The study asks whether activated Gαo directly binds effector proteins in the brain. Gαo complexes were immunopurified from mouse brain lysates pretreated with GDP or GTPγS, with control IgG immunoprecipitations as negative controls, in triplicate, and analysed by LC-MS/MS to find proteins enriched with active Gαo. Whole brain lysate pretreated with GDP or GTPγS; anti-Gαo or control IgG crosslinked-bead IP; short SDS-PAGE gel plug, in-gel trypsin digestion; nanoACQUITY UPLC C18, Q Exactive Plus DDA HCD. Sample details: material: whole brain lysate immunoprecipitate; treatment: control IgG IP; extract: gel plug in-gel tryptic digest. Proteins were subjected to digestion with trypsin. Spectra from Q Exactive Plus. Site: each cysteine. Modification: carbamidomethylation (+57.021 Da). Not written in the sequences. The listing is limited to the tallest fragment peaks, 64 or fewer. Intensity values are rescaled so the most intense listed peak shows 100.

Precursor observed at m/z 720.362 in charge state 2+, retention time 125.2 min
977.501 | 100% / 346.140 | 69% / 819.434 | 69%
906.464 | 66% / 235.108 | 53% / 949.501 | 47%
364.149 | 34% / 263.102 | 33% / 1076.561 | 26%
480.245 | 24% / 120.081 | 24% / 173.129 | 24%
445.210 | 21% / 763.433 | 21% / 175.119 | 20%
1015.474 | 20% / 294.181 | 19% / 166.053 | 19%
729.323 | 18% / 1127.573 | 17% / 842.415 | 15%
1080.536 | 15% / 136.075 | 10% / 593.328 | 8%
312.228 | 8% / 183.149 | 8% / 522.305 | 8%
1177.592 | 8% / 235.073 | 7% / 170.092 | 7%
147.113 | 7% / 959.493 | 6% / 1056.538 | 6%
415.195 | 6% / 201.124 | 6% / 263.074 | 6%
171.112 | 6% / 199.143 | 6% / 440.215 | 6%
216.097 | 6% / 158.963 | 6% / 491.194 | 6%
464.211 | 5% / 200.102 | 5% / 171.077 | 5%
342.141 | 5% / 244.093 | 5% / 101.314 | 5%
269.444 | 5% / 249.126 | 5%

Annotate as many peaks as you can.
175.119 = y1 +R, 522.305 = y4 +FVT, 819.434 = y7 +PAE, 906.464 = y8 +S, 977.501 = y9 +A, 1076.561 = y10 +V, 263.102 = b2 +DF, 364.149 = b3 +T, 959.493 = y9-H2O, 480.245 = y9-H2O++, 346.140 = b3-H2O, 445.210 = b4-H2O, 235.108 = a2, 171.112 = internal-VA, 173.129 = internal-TV-CO, 201.124 = internal-TV, 120.081 = Imm-F

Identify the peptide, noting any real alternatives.
DFTVASPAEFVTR (almost certain)

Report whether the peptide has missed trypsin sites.
No missed sites.